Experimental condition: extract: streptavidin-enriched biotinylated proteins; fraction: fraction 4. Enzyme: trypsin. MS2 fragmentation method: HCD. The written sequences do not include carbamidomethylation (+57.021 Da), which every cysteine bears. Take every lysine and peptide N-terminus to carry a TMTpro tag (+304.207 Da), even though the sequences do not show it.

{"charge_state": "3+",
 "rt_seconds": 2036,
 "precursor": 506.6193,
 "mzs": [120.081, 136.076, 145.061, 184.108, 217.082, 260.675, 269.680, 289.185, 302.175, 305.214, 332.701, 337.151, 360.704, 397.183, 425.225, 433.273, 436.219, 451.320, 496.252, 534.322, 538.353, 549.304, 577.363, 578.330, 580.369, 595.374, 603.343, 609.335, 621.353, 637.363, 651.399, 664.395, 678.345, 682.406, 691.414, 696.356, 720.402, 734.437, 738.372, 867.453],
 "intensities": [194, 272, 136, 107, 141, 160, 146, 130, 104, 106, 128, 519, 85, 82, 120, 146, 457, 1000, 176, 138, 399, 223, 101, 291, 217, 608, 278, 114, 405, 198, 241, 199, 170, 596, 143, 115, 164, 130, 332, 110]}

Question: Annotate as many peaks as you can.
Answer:
  451.320 y1 +K
  580.369 y2 +E
  651.399 y3 +A
  433.273 b2 +AG
  637.363 b4 +FG
  867.453 b6 +TE
  720.402 b5-H2O
  120.081 imm F
  305.214 intact tag

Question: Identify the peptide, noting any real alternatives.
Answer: AGFGTEAEK (high)

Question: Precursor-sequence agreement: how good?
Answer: The mass error is -1.4 ppm, as the calculated m/z is 506.6200.